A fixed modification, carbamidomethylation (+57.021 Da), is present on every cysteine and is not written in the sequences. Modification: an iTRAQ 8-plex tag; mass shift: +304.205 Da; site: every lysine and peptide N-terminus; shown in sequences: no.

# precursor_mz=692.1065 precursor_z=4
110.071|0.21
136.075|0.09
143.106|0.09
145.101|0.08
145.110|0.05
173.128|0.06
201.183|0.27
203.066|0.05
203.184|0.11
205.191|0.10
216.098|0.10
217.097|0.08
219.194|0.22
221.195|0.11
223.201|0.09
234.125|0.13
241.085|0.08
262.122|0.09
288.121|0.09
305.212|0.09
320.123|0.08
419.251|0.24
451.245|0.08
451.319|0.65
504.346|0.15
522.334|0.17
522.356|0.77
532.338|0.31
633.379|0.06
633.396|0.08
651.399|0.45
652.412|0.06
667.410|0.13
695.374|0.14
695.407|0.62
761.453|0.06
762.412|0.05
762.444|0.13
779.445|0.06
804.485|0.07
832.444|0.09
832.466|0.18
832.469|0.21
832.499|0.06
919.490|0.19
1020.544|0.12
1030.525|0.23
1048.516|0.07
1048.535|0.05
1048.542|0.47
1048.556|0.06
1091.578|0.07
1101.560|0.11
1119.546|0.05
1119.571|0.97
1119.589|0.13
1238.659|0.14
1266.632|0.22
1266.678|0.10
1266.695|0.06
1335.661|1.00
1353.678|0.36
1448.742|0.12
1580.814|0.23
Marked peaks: {"b9-H2O": 1335.661, "b7": 1119.571, "y2": 522.356, "y1": 451.319, "b3": 695.407, "y3": 651.399, "b9": 1353.678, "b2": 532.338, "b1": 419.251, "b6-H2O": 1030.525, "b11": 1580.814, "b8": 1266.632, "imm H": 110.071, "b5": 919.490, "b4": 832.466, "a2": 504.346, "a3": 667.410, "y4-NH3": 762.444, "y7-H2O": 1020.544, "b10-H2O": 1448.742, "b7-H2O": 1101.560, "int(SQ)": 216.098, "tag ion": 305.212, "int(SEA)": 288.121, "imm Y": 136.075, "b5-H2O²⁺": 451.245, "int(FGD)": 320.123, "a7": 1091.578, "y4": 779.445, "y4-H2O": 761.453, "y3-H2O": 633.379, "b6": 1048.535, "int(DS)": 203.066}
Possible sequences:
  NLYHSEAFSINFGDSQEAK - 0.99
Calculated mass: 2764.3918 Da | Error: +1.8 ppm | Explained intensity: 70% | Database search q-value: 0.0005 | From protein: Serpin domain-containing protein (SERPINA4, A0ABI7Y024) | Protein's organism: Felis catus | Order taken from the database: I10-N11, F12-S15

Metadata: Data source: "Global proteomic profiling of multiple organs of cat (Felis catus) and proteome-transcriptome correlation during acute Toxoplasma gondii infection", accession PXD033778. organism=Felis catus. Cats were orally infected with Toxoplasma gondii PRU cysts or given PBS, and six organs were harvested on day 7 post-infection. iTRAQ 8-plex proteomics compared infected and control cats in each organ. Conditions of this sample: time: 7 days post-infection. The peptides come from proteins digested with trypsin. Acquired on TripleTOF 5600.